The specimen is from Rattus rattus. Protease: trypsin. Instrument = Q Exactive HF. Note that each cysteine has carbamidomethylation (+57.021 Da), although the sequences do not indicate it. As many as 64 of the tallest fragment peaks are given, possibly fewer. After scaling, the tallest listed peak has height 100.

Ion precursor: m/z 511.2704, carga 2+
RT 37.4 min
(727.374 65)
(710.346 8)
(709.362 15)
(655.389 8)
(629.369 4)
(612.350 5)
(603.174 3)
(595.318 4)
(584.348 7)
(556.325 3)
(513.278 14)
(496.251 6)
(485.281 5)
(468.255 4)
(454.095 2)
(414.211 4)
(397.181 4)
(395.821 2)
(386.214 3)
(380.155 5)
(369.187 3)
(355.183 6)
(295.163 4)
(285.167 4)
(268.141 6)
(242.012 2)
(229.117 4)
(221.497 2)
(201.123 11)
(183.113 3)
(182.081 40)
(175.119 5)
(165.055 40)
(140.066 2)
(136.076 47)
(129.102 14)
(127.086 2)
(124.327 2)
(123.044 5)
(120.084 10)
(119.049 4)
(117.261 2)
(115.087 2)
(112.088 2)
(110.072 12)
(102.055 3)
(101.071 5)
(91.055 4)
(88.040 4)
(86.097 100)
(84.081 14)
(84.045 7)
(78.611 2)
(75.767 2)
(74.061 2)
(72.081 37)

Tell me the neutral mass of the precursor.
1020.526 Da, i.e. (m/z − 1.00728) × 2.

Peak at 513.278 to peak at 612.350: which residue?
Gap 99.072: valine (V), residue mass 99.068.

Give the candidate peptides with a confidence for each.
{"QREVVDLY": "99%"}

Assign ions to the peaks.
V immonium 72.081 | E-H2O immonium 84.045 | L/I immonium 86.097 | D immonium 88.040 | a1 101.071 | E immonium 102.055 | R-NH3 immonium 112.088 | Y immonium 136.076 | y1 182.081 | int EV-CO 201.123 | int EV 229.117 | b2-NH3 268.141 | b2 285.167 | y2 295.163 | b6-H2O++ 355.183 | a3 386.214 | b3-NH3 397.181 | b3 414.211 | a4 485.281 | b4-NH3 496.251 | b4 513.278 | a5 584.348 | b5-NH3 595.318 | b5 612.350 | b6-H2O 709.362 | b6-NH3 710.346 | b6 727.374

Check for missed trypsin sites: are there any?
1 found, after R2.